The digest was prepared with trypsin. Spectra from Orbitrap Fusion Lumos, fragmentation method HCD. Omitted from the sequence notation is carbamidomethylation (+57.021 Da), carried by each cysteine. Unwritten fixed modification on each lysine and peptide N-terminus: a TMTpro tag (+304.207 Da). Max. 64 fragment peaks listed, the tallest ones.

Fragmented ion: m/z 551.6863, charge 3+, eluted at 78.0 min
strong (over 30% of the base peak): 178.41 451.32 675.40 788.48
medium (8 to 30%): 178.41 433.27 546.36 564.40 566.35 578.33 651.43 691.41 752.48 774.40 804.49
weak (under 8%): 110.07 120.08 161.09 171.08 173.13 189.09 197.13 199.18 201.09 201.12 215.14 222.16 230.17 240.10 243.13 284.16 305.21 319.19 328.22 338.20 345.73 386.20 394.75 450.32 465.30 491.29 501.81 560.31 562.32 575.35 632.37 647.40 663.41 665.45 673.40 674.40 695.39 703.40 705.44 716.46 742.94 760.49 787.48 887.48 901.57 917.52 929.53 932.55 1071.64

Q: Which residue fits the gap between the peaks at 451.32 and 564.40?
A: Measured gap 113.08 versus residue mass 113.08: a match to leucine or isoleucine (L/I).

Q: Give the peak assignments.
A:
161.09 → internal TS-28
171.08 → internal TS-18
173.13 → internal SL-28
189.09 → internal TS
197.13 → internal IT-18
201.12 → internal SL
215.14 → internal IT
243.13 → internal LQ(deam)
305.21 → cleaved tag
328.22 → internal LIT
433.27 → b1
451.32 → y1
546.36 → b2
564.40 → y2
647.40 → a3
651.43 → y3
675.40 → b3
752.48 → y4
760.49 → a4
788.48 → b4
901.57 → b5
1071.64 → b7-18

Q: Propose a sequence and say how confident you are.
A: QLQ(deam)LITSLK
Confidence: high, 99%

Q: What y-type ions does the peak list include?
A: y1, y2, y3 and y4.